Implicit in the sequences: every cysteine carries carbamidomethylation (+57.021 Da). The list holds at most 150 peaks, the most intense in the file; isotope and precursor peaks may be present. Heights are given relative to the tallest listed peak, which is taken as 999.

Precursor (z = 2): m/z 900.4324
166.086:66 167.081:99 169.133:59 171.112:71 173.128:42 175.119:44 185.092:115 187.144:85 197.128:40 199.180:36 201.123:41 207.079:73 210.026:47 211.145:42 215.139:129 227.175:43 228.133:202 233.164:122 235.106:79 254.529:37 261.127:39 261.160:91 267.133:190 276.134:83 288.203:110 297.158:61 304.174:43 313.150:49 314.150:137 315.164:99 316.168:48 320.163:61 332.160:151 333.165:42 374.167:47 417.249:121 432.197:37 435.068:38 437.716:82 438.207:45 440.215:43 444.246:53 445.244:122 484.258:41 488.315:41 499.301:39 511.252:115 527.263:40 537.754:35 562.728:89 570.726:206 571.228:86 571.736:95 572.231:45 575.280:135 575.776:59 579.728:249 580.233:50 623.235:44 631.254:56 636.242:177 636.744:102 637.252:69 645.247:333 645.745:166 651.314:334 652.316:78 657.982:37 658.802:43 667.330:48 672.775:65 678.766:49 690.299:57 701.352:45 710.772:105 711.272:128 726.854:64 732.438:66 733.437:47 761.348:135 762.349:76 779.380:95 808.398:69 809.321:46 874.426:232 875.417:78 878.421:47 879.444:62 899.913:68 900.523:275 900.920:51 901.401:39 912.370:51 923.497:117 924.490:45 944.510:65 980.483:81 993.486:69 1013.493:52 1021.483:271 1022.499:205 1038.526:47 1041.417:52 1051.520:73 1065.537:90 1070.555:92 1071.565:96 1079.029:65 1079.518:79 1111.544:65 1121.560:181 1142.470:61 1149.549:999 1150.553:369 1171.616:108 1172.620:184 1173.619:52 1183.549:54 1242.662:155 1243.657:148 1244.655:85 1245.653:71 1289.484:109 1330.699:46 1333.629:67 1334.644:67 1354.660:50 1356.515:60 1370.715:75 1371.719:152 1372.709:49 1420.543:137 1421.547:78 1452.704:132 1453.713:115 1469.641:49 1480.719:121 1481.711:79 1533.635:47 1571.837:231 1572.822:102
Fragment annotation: 207.079 y2, 304.174 b2, 313.150 internal QPS, 314.150 internal PSF-H2O, 320.163 y3, 332.160 internal PSF, 333.165 internal PSF iso1, 437.716 b7++, 445.244 internal PSFL, 511.252 b8++, 575.280 b9++, 575.776 b9++ iso1, 651.314 y6, 652.316 y6 iso1, 658.802 b11-NH3++, 667.330 b11++, 690.299 b5, 761.348 b6, 762.349 b6 iso1, 779.380 y7, 874.426 b7, 1021.483 b8, 1022.499 y9-NH3, 1121.560 a9, 1149.549 b9, 1150.553 b9 iso1, 1333.629 b11, 1334.644 b11 iso1, 1452.704 a12, 1453.713 a12 iso1, 1480.719 b12, 1481.711 b12 iso1
Candidates, best first:
  FRCPEALFQPSFLGM 0.99
PTMs: only the fixed ones; Molecular formula: C83H122N20O21S2; Calculated monoisotopic mass: 1798.8535 Da; Explained intensity: 35%; Bonds covered: 9 of 14; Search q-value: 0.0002; Cleavage: one end was not made by the enzyme; Order taken from the database: F1-R2, C3-E5, P10-S11, G14-M15

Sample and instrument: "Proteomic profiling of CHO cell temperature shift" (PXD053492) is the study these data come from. In terms of species, the sample is from Cricetulus griseus. Experimental condition: strain: CHO-K1 (monoclonal antibody producing); material: cells; medium: SFM-II; treatment: temperature shift to 31 °C. Digestion of the proteins employed trypsin. The measurements used Orbitrap Eclipse as the mass spectrometer and HCD for fragmentation.